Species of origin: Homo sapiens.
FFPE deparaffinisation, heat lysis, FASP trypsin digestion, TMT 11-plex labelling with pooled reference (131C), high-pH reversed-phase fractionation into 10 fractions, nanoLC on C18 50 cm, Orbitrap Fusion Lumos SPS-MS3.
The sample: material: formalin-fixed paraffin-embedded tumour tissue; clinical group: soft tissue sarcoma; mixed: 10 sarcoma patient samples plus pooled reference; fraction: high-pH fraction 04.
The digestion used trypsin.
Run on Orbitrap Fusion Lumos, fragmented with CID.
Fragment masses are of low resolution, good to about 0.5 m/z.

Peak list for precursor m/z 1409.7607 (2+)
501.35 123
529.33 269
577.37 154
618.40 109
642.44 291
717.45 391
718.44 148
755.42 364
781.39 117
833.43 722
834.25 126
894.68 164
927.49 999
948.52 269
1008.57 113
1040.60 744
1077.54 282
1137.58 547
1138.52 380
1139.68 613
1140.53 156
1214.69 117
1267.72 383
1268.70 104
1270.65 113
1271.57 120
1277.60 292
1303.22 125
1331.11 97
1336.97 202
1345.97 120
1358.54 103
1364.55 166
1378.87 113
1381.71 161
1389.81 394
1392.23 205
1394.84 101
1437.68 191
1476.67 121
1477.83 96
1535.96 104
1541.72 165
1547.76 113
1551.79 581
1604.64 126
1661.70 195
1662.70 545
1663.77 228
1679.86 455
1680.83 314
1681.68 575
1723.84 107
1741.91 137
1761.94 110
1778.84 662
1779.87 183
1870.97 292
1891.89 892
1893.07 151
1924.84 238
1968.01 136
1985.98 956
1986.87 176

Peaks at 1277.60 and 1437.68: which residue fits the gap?
The two peaks differ by 160.08; this matches cysteine (C) with carbamidomethylation, residue mass 160.03.

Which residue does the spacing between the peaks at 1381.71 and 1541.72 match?
Subtraction gives 160.01, which matches the residue mass of cysteine (C) with carbamidomethylation (160.03).

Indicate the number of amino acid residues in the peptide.
It has 21 residues.

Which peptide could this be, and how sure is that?
[+229.1629]-AVELLGDIVQNC[+57.0215]SLEDSQIEK[+229.1629], 99%

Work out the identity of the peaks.
501.35 = a3; 529.33 = b3; 618.40 = y3; 642.44 = b4; 755.42 = b5; 833.43 = y5; 834.25 = y5 isotope; 927.49 = b7; 948.52 = y6; 1040.60 = b8; 1077.54 = y7; 1139.68 = b9; 1140.53 = b9 isotope; 1267.72 = b10; 1268.70 = b10 isotope; 1277.60 = y9; 1381.71 = b11; 1437.68 = y10; 1541.72 = b12; 1551.79 = y11; 1661.70 = y12-H2O; 1679.86 = y12; 1680.83 = y12 isotope; 1723.84 = b14-H2O; 1741.91 = b14; 1778.84 = y13; 1779.87 = y13 isotope; 1870.97 = b15; 1891.89 = y14; 1893.07 = y14 isotope; 1968.01 = b16-H2O; 1985.98 = b16; 1986.87 = b16 isotope

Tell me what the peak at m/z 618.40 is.
m/z 618.40 corresponds to y3, i.e. the last 3 residues (IEK), charge 1+.

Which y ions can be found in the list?
y3, y5, y6, y7, y9, y10, y11, y12, y13 and y14.

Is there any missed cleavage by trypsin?
Missed cleavages: none.

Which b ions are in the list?
b3, b4, b5, b7, b8, b9, b10, b11, b12, b14, b15 and b16.